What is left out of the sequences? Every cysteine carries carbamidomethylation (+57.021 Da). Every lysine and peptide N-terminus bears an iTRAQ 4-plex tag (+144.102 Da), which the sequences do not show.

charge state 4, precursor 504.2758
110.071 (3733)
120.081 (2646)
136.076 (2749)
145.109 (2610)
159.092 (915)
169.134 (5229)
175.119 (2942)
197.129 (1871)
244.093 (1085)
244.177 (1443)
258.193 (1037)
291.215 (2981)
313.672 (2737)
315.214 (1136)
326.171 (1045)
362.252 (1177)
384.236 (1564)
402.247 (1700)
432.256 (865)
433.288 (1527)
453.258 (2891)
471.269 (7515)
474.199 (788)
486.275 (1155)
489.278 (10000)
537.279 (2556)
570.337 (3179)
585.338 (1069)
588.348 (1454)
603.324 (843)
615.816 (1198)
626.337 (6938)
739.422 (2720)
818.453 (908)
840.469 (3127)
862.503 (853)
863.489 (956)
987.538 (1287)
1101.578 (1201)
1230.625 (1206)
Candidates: {"VASSVPVENFTIHGGLSR": "99%"}
Mods: only the fixed ones | Formula: C86[13C]3H144N25[15N]O27 | Calculated monoisotopic mass: 2013.0765 Da | Error: -1.2 ppm | Bonds covered: 13 of 17 | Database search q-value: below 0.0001 | Protein match: 2-oxoglutarate dehydrogenase complex component E1 (Ogdh, Q60597) | Stretches of unproven order: P6-V7, H13-G14, G15-S17
Peaks accounted for:
110.071	imm H
120.081	imm F
145.109	intact tag
169.134	int VP-CO
175.119	y1
197.129	int VP
244.093	int EN
244.177	b1
313.672	y6++
315.214	b2
326.171	int PVE
384.236	b3-H2O
402.247	b3
432.256	y4
471.269	b4-H2O
489.278	b4
570.337	b5-H2O
588.348	b5
615.816	y11++
626.337	y6
739.422	y7
840.469	y8
987.538	y9
1101.578	y10
1230.625	y11

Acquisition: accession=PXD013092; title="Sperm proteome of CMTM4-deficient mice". organism=Mus musculus. Digestion enzyme: trypsin. The data come from Q Exactive.